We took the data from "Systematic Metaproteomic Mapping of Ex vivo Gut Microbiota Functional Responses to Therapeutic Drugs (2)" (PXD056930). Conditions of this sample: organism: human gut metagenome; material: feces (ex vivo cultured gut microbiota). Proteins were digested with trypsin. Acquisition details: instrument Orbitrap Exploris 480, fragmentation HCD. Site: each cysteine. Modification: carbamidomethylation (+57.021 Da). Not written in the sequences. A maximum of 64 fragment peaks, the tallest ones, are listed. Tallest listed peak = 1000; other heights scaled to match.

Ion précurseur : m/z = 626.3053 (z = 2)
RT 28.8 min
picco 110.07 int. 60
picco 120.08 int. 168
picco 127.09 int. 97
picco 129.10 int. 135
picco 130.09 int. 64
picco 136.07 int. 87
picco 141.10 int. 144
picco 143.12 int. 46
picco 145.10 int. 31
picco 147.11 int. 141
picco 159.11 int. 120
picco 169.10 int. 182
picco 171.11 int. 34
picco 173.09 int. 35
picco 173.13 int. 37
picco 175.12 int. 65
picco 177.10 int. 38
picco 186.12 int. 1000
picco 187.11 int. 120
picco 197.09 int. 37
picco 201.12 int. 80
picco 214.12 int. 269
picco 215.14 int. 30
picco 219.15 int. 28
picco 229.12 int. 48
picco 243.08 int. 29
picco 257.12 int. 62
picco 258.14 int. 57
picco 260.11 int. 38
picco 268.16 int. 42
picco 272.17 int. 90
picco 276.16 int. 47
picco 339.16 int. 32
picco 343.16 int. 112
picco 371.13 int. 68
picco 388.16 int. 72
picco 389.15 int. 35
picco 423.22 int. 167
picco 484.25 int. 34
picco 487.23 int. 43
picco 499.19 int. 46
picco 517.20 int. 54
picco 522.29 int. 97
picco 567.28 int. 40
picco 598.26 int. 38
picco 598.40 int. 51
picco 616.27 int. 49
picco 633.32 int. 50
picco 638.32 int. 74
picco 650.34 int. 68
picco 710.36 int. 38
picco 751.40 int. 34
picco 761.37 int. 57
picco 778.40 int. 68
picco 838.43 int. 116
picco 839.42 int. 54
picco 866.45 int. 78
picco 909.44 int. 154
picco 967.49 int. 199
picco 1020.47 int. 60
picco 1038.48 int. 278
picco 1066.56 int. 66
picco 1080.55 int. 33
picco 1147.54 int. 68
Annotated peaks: 120.08 is Imm-F; 129.10 is y1-H2O; 130.09 is y1-NH3; 147.11 is y1; 186.12 is a2; 197.09 is b2-NH3; 201.12 is internal VE-CO; 214.12 is b2; 229.12 is internal VE; 257.12 is internal QQ; 258.14 is y2-H2O; 260.11 is internal MQ; 276.16 is y2; 343.16 is b3; 371.13 is internal EMQ-H2O; 388.16 is internal MQQ; 389.15 is internal EMQ; 423.22 is y3; 487.23 is internal MQQV; 517.20 is internal EMQQ; 522.29 is y4; 633.32 is y5-NH3; 650.34 is y5; 761.37 is y6-NH3; 778.40 is y6; 909.44 is y7; 1020.47 is y8-H2O; 1038.48 is y8
Candidate sequences: {"NVEMQQVFEK": "near certain"}
Molecular formula: C54H86N14O18S | Monoisotopic mass: 1250.5965 Da | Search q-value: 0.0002 | Observed mass: 1250.596 Da | Order taken from the database: N1-V2